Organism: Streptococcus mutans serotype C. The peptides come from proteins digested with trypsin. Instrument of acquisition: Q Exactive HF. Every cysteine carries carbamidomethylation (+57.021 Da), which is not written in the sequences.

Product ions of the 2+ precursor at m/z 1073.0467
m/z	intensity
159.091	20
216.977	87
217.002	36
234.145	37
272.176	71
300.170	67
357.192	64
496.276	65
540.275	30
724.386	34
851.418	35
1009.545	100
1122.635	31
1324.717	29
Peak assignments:
234.145 y2
496.276 y4
724.386 y6
1009.545 y9
1122.635 y10
1324.717 y12
300.170 b2
357.192 b3
272.176 a2
159.091 imm. W
What it could be: {"IWGFDSDTTISVVEVYVSK": 0.90}
Monoisotopic mass: 2144.0678 Da
Precursor mass error: +5.2 ppm
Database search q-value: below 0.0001
Protein match: Response regulator transcription factor (IGS65_002625, A0AAX1K4K9)
Organism: Streptococcus mutans
Measured neutral mass: 2144.079 Da
Stretches of unproven order: I1-W2, F4-D7, S11-V13, E14-V15, Y16-V17, S18-K19